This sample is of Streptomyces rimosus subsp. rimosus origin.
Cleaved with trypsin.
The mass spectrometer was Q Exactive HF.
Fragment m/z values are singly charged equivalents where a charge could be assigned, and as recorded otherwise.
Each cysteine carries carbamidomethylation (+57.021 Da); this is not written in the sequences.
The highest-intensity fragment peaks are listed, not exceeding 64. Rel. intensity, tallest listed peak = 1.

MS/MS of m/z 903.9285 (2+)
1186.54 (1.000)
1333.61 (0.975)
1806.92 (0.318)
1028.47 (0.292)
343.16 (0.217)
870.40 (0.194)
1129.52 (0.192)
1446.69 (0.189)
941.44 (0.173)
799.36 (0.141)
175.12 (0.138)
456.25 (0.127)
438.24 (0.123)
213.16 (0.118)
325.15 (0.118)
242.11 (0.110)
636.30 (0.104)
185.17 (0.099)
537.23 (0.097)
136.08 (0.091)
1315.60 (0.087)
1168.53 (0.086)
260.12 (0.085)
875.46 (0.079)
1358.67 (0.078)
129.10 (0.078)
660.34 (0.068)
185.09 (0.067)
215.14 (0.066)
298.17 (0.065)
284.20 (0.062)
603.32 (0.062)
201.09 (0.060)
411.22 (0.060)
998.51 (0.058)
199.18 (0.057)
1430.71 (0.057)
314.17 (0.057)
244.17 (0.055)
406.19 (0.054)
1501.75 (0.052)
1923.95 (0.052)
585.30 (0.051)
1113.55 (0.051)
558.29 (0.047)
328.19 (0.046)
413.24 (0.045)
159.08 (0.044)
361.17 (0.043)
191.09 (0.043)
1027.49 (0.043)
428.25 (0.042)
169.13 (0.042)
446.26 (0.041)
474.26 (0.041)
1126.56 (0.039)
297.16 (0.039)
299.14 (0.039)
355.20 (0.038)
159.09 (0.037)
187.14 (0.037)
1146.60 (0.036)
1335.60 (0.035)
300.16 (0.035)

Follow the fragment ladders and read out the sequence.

At charge 2+, a precursor m/z of 903.9285 gives a neutral mass of 1805.842 Da.

y ions: C-terminus first, starting mass water plus a proton (19.018):
y1 175.12: +156.10 = R
y3 406.19: +231.07 = a gap, perhaps A + C(+57.02)
y4 537.23: +131.04 = M
y5 636.30: +99.07 = V
y6 799.36: +163.06 = Y
y7 870.40: +71.04 = A
y8 941.44: +71.04 = A
y9 1028.47: +87.03 = S
y10 1129.52: +101.05 = T
y11 1186.54: +57.02 = G
y12 1333.61: +147.07 = F
y13 1446.69: +113.08 = L/I
Final y -> MH+: 360.16 = a gap, left open

b ions read from the N-terminal end; the starting point is a proton (1.007):
b2 159.08: +158.07 = a gap, perhaps A + S, or G + T
b3 260.12: +101.04 = T
b4 361.17: +101.05 = T
b5 474.26: +113.09 = L/I

Sequence with mass gaps: [158.07]TTLFGTSAAYVM[231.07]R. Read L as L or I.

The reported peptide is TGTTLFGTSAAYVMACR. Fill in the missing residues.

158.07 Da is TG, whose residues add up to 158.069.
231.07 Da is AC[Carbamidomethyl], whose residues add up to 231.068.
Whole peptide: calculated 1805.844 Da, measured 1805.842.

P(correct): 99%
Fragment assignments: 136.08 (Imm-Y), 159.08 (b2), 175.12 (y1), 187.14 (internal TL-CO), 215.14 (internal TL), 242.11 (b3-H2O), 260.12 (b3), 343.16 (b4-H2O), 361.17 (b4), 406.19 (y3), 446.26 (a5), 456.25 (b5-H2O), 474.26 (b5), 537.23 (y4), 603.32 (b6-H2O), 636.30 (y5), 660.34 (b7-H2O), 799.36 (y6), 870.40 (y7), 941.44 (y8), 1028.47 (y9), 1129.52 (y10), 1168.53 (y11-H2O), 1186.54 (y11), 1315.60 (y12-H2O), 1333.61 (y12), 1446.69 (y13)